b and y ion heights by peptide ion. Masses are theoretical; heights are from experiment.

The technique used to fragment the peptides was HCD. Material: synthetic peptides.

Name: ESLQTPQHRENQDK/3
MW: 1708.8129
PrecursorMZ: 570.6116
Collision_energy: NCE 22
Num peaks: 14
147.113 4 y1
217.082 13 b2
330.166 2 b3
395.196 2 y6++
458.225 6 b4
461.225 4 b8++
463.726 4 y7++
559.272 49 b5
576.281 96 y9++
626.805 100 y10++
690.834 68 y11++
747.376 47 y12++
782.361 6 b13++
790.892 13 y13++

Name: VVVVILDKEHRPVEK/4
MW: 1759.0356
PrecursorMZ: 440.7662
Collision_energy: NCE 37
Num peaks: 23
147.113 25 y1
199.144 100 b2
276.155 13 y2
298.213 11 b3
375.224 3 y3
383.222 9 y6++
397.281 2 b4
417.567 2 y10+++
447.743 12 y7++
455.261 5 y11+++
472.277 29 y4
511.791 50 y8++
569.304 50 y9++
625.846 81 y10++
628.378 28 y5
682.388 63 y11++
731.922 28 y12++
765.437 62 y6
781.457 3 y13++
894.479 44 y7
1022.574 21 y8
1137.601 24 y9
1250.685 14 y10

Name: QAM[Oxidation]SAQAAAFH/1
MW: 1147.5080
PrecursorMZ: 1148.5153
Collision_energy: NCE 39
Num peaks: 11
156.077 100 y1
200.103 28 b2
303.145 42 y2
347.138 7 b3
374.182 17 y3
434.170 7 b4
445.219 12 y4
505.208 9 b5
516.257 9 y5
715.352 4 y7
802.384 2 y8

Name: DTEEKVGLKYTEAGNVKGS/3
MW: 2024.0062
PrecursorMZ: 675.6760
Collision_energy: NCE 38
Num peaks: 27
106.050 11 y1
163.071 11 y2
217.082 56 b2
291.166 100 y3
302.135 9 b5++
346.124 33 b3
390.235 17 y4
475.167 30 b4
504.278 5 y5
561.299 21 y6
577.296 5 y11++
582.301 6 b10++
603.262 6 b5
632.336 28 y7
632.825 4 b11++
697.346 5 b12++
702.330 37 b6
711.883 3 y14++
759.352 22 b7
761.379 24 y8
775.930 4 y15++
818.397 17 b15++
862.427 26 y9
872.436 21 b8
1000.531 4 b9
1025.490 9 y10
1153.585 4 y11

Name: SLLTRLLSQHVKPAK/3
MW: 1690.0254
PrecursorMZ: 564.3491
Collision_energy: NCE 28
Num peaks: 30
147.113 25 y1
201.123 35 b2
218.150 3 y2
314.207 3 b3
315.203 27 y3
340.216 15 y6++
399.266 3 b7++
404.245 4 y7++
443.298 15 y4
447.761 9 y8++
506.811 2 b9++
542.366 21 y5
571.356 5 b5
575.341 30 b10++
624.875 22 b11++
638.896 3 y11++
679.425 17 y6
684.440 9 b6
688.922 24 b12++
689.420 45 y12++
737.449 25 b13++
745.962 100 y13++
772.967 45 b14++
797.524 5 b7
802.504 4 y14++
884.556 9 b8
894.516 10 y8
1012.615 21 b9
1149.674 2 b10
1248.742 3 b11

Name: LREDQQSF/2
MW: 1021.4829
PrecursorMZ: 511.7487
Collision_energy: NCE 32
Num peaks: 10
166.086 100 y1
253.118 43 y2
270.192 17 b2
321.664 31 b5++
385.693 10 b6++
429.209 14 b7++
514.262 46 b4
642.321 69 b5
770.379 73 b6
857.411 32 b7

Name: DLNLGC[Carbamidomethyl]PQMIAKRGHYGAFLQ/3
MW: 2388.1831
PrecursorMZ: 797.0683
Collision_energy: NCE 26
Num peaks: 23
147.076 26 y1
229.118 20 b2
260.160 7 y2
343.161 41 b3
456.245 6 b4
513.267 3 b5
624.336 2 y11++
673.297 2 b6
698.351 2 y6
746.398 2 y13++
810.427 1 y14++
846.427 1 b15++
858.954 41 y15++
892.431 1 y8
938.969 18 y16++
967.480 100 y17++
991.988 2 b18++
1024.022 27 y18++
1048.532 2 y9
1065.522 6 b19++
1081.043 28 y19++
1122.064 9 b20++
1247.664 2 y11

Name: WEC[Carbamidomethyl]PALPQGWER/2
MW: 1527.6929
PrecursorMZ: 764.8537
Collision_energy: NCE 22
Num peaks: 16
175.119 2 y1
304.162 2 y2
316.129 24 b2
476.160 64 b3
527.277 5 y9++
547.262 3 y4
607.293 100 y10++
644.250 8 b5
671.814 2 y11++
757.334 57 b6
772.374 96 y6
885.458 11 y7
956.495 5 y8
1053.548 79 y9
1213.578 20 y10
1225.546 2 b10

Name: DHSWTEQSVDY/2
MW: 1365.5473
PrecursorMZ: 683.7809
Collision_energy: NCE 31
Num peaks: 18
182.081 71 y1
253.093 26 b2
297.108 100 y2
314.130 1 b5++
340.125 21 b3
378.651 3 b6++
396.177 2 y3
442.680 4 b7++
483.209 2 y4
486.196 12 b8++
526.204 15 b4
611.267 1 y5
627.252 16 b5
756.295 26 b6
884.353 23 b7
971.385 19 b8
1070.454 5 b9
1185.481 9 b10